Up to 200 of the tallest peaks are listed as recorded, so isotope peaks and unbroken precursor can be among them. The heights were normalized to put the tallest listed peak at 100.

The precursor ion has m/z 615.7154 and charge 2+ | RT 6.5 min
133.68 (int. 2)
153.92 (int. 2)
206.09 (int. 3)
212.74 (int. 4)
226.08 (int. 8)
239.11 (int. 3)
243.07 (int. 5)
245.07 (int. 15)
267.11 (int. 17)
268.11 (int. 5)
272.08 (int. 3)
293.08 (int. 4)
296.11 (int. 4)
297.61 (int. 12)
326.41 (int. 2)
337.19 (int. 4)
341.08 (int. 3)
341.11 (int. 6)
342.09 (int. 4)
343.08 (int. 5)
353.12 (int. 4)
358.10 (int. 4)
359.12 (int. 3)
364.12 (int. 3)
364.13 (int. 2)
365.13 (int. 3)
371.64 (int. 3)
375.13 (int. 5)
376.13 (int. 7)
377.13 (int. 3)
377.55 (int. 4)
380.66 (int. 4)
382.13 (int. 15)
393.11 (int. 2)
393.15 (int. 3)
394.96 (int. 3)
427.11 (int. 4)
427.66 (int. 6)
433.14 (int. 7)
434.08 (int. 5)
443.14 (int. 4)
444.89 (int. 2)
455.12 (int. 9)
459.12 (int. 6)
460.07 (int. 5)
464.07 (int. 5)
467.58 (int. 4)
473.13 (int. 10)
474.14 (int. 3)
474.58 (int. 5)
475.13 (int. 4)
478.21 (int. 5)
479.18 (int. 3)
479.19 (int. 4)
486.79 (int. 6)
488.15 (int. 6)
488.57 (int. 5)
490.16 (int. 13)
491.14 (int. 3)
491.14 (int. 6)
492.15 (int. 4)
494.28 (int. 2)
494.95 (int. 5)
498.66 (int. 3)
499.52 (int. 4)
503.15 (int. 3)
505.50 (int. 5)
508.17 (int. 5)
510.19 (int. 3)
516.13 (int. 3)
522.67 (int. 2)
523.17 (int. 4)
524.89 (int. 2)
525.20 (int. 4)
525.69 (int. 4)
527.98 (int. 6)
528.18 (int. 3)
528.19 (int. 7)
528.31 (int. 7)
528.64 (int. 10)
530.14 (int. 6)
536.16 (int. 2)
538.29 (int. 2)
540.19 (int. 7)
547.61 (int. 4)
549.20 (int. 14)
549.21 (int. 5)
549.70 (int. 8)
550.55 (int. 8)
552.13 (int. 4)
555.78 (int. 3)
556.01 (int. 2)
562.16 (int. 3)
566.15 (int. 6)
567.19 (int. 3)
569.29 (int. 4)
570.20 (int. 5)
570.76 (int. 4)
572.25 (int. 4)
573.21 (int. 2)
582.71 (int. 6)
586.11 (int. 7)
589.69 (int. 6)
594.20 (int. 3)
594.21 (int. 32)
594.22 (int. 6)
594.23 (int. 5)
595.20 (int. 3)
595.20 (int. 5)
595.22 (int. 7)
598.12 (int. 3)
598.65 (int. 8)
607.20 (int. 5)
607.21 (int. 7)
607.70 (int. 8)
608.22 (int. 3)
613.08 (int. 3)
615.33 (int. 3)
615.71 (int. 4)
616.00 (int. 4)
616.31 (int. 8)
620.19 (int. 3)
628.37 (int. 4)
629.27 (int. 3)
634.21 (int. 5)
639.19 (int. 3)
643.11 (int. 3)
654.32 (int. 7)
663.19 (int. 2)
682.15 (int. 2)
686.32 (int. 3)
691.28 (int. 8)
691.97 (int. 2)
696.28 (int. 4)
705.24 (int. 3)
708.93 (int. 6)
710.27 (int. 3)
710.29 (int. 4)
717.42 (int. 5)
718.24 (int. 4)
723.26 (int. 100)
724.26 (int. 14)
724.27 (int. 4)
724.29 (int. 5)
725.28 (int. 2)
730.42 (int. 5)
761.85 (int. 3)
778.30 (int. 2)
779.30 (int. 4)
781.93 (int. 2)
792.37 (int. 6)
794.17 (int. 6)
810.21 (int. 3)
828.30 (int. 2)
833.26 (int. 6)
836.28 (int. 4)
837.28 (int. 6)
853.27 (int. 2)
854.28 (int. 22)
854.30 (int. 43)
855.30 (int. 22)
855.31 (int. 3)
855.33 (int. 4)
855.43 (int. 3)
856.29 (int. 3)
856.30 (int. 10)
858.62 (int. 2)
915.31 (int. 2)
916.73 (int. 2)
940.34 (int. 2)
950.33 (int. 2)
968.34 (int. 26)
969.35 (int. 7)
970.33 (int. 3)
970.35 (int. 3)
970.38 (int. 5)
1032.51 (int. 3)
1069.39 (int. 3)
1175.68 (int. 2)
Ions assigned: 239.11 a(2), 245.07 y(2)-H2O, 267.11 b(2), 268.11 b(2) isotope, 297.61 b(5)++, 353.12 b(6)-H2O++, 359.12 y(3)-H2O, 364.12 b(3)-H2O, 377.13 y(3), 382.13 b(3), 427.66 b(7)++, 479.19 b(4), 490.16 y(4)-H2O, 491.14 y(4)-NH3, 508.17 y(4), 540.19 b(9)-H2O++, 549.20 b(9)++, 549.70 b(9)++ isotope, 594.21 b(5), 607.20 precursor-NH3++, 615.71 precursor++, 620.19 y(5)-NH3, 705.24 b(6)-H2O, 723.26 b(6), 724.26 b(6) isotope, 836.28 b(7)-H2O, 854.30 b(7), 855.30 b(7) isotope, 855.31 b(7) isotope, 940.34 a(8), 950.33 b(8)-H2O, 968.34 b(8)
Proposed sequence: HEDPDEMNED
Certainty: 99%
Modified residues: none
Elemental formula: C47H67N13O24S
Calculated monoisotopic mass: 1229.4143 Da
Error: +1.6 ppm
Share of listed intensity explained: 39%
Backbone bonds with an ion: 8 of 9
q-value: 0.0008
Taxon: Mus musculus
Neutral mass: 1229.416 Da

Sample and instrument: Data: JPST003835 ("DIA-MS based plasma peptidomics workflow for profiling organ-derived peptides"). organism=Mus musculus. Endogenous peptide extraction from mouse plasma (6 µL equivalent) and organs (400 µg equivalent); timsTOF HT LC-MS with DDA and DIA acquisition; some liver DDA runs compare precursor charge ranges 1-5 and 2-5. Recorded for this sample: material: pancreas; extract: endogenous peptide extract. The workflow contained no protease digestion step. Acquisition instrument: timsTOF HT.